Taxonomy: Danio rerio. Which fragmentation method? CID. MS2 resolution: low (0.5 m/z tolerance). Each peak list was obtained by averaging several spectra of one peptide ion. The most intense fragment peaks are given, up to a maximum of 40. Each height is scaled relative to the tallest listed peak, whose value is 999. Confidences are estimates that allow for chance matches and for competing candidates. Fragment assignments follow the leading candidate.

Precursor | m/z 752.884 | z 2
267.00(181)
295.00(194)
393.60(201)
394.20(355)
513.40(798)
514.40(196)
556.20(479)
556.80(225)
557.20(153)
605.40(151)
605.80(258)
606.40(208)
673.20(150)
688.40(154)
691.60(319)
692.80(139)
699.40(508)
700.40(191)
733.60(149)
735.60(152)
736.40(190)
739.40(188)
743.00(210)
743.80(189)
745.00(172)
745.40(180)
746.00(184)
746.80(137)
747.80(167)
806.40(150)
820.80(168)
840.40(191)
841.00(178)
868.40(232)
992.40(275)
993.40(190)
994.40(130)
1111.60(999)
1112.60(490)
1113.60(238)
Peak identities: 513.40 is y4+; 699.40 is y5+ +W; 1111.60 is y9+; 556.20 is y9++; 605.80 is y10++ +V; 295.00 is b2+ +MY; 394.20 is b3+ +V; 606.40 is b5+ +PD; 806.40 is b7+ +SL; 992.40 is b8+ +W; 267.00 is a2+; 514.40 is y4+ M+1; 700.40 is y5+ M+1; 993.40 is b8+ M+1; 1112.60 is y9+ M+1
Hits:
1. MYVPDSLWPQIR	firm
Mods: none | Theoretical neutral mass: 1503.7544 Da | Intensity explained: 55% | Cleavages seen: 5 of 11 | Organism: Danio rerio